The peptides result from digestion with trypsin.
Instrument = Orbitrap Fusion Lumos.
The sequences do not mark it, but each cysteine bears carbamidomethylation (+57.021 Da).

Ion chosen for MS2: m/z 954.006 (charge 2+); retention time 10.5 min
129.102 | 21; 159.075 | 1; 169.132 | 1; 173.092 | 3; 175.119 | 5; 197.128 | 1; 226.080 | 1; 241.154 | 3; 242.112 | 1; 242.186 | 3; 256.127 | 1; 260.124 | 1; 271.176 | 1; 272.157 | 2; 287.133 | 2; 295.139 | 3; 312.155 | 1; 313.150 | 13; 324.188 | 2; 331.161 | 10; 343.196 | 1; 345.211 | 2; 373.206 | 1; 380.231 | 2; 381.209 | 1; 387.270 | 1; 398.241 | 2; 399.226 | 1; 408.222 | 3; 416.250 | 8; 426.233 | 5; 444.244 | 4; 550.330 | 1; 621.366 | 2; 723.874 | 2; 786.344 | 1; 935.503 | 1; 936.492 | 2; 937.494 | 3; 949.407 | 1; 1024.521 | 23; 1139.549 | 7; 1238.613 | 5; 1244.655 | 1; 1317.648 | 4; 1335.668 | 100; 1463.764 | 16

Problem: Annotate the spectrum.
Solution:
1335.668,y12
1024.521,y9
1463.764,y13
313.150,b4-H2O
331.161,b4
416.250,a5
1139.549,y10
426.233,b5-H2O
175.119,y1
1238.613,y11
1317.648,y12-H2O
444.244,b5
937.494,y8
242.186,int LK
173.092,b2
723.874,y13-NH3²⁺
621.366,y5
159.075,int TG
256.127,b3-H2O
242.112,int TTG-H2O
373.206,int TTGL
550.330,y4
387.270,y3
312.155,int PVD
197.128,int PV
169.132,int PV-CO
271.176,y2-NH3
260.124,int TTG

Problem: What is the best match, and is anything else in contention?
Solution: ATTGLKPVDSGCVAYVLR [high]

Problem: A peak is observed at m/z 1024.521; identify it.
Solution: The ion y9 accounts for m/z 1024.521: the last 9 residues (SGCVAYVLR), charge 1+.